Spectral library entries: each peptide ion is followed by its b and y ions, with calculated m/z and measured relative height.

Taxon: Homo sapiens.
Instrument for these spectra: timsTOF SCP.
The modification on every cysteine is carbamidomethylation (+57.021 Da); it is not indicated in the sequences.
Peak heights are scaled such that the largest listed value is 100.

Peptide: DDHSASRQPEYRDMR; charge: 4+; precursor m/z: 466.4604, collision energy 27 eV
306.159 47 y2
368.120 35 b3
370.679 100 y5²⁺
421.186 12 y3
455.152 38 b4
483.727 40 y7²⁺
562.242 26 b10²⁺
577.287 15 y4
704.841 38 y11²⁺
721.824 33 b12²⁺

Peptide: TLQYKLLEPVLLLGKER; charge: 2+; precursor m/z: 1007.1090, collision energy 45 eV
215.139 62 b2
304.162 63 y2
343.198 69 b3
489.278 23 y4
506.261 47 b4
634.356 46 b5
747.440 100 b6
860.524 64 b7
927.599 75 y8
989.567 43 b8
1024.651 36 y9
1153.694 27 y10

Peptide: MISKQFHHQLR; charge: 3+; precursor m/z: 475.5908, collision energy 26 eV
345.693 68 y5²⁺
416.262 14 y3
483.257 42 y7²⁺
505.255 53 b8²⁺
547.304 66 y8²⁺
553.320 45 y4
588.317 65 b5
590.820 100 y9²⁺
647.362 37 y10²⁺
690.379 71 y5
735.386 32 b6
837.448 32 y6
965.506 44 y7

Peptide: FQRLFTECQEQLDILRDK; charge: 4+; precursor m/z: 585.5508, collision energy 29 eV
266.166 75 y4²⁺
322.708 63 y5²⁺
418.241 96 y3
432.235 88 b3
436.764 54 y7²⁺
531.325 12 y4
545.319 100 b4
565.314 67 y9²⁺
629.344 93 y10²⁺
644.409 59 y5
670.309 64 b10²⁺
692.388 53 b5
709.359 86 y11²⁺
759.436 11 y6
773.880 53 y12²⁺
793.436 47 b6
872.520 30 y7
922.478 33 b7
1000.579 28 y8
1082.509 35 b8

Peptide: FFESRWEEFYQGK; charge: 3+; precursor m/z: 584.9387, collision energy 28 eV
295.144 65 b2
332.193 42 y3
424.187 10 b3
495.256 45 y4
556.246 96 b8²⁺
642.325 91 y5
665.315 74 y10²⁺
667.320 37 b5
729.836 100 y11²⁺
771.367 66 y6
803.370 85 y12²⁺
803.852 69 b12²⁺
982.442 68 b7

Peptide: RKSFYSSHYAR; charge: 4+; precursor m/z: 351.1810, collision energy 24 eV
246.156 42 y2
273.643 82 y4²⁺
285.203 40 b2
317.159 66 y5²⁺
409.219 83 y3
442.206 57 y7²⁺
497.249 100 b8²⁺
546.278 49 y4
633.310 46 y5
720.342 33 y6
769.399 60 b6

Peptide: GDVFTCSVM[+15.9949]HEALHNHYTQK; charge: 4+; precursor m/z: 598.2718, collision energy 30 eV
376.219 40 y3
419.193 93 b4
464.225 75 y7²⁺
539.282 69 y4
855.904 100 y14²⁺
986.444 85 y16²⁺
1111.564 80 y9

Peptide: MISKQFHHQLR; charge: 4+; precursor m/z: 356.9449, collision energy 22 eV
277.164 63 y4²⁺
288.203 47 y2
345.693 54 y5²⁺
416.262 36 y3
419.228 42 y6²⁺
483.257 59 y7²⁺
547.304 70 y8²⁺
553.320 100 y4
569.285 21 b9²⁺
588.317 31 b5
590.820 54 y9²⁺
690.379 18 y5
837.448 41 y6
965.506 55 y7

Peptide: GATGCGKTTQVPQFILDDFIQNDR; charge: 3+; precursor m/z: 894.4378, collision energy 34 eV
404.189 89 y3
447.166 27 b5
481.722 76 b10²⁺
531.256 71 b11²⁺
532.247 98 y4
579.782 73 b12²⁺
645.331 45 y5
698.349 67 y11²⁺
717.346 67 b14²⁺
792.400 60 y6
810.904 100 y13²⁺
830.430 40 b16²⁺
907.427 24 y7
924.468 26 y15²⁺
1018.991 29 b19²⁺
1022.454 30 y8
1061.504 37 b11

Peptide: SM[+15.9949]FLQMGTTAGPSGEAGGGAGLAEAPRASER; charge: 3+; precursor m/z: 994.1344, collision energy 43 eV
235.075 59 b2
358.196 51 y6²⁺
382.143 100 b3
393.714 42 y7²⁺
462.231 28 y4
493.754 28 y9²⁺
495.227 30 b4
614.326 6 y12²⁺
623.286 31 b5
642.836 45 y13²⁺
699.858 23 y15²⁺
754.326 20 b6
799.898 33 y17²⁺
811.348 5 b7
912.395 6 b8
948.962 31 y21²⁺
1035.004 38 y23²⁺
1114.039 27 y25²⁺
1243.588 30 y27²⁺

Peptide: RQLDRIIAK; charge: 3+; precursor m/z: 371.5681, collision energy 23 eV
285.167 63 b2
300.713 43 y5²⁺
335.193 70 b5²⁺
391.735 56 b6²⁺
448.277 29 b7²⁺
478.798 50 y8²⁺
483.796 100 b8²⁺
513.278 42 b4
715.446 23 y6
895.547 8 b7